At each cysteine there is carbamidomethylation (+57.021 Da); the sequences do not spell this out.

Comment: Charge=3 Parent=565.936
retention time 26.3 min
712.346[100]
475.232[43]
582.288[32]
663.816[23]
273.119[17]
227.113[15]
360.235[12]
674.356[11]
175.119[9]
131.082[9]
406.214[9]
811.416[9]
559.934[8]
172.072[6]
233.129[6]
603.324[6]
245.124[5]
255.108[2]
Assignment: GGGTPYGASHHAGADGKR
Confidence: 99%
Also possible: none
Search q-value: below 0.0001 | Protein's organism: Pseudomonas putida | Stretches of unproven order: G7-H10, G13-D15, G16-K17
Peak assignments: 712.346: y14^2, 582.288: y12^2, 663.816: y13^2, 273.119: b4, 360.235: y3, 674.356: y7, 175.119: y1, 406.214: y8^2, 811.416: y8, 559.934: p-18^3, 172.072: b3, 603.324: y6, 245.124: a4, 255.108: b4-18

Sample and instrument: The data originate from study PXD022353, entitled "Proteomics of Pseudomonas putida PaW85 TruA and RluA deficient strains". The biological source of the sample is Pseudomonas putida KT2440. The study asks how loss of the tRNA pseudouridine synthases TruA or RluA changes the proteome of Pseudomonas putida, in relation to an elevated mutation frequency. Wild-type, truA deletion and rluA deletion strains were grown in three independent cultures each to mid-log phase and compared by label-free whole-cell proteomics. Experimental condition: strain: PaW85 (KT2440 isogenic); material: whole cells; genotype: rluA deletion; medium: M9 glucose + casamino acids; time: mid-log phase. The digestion used trypsin. Instrument of acquisition: LTQ Orbitrap XL.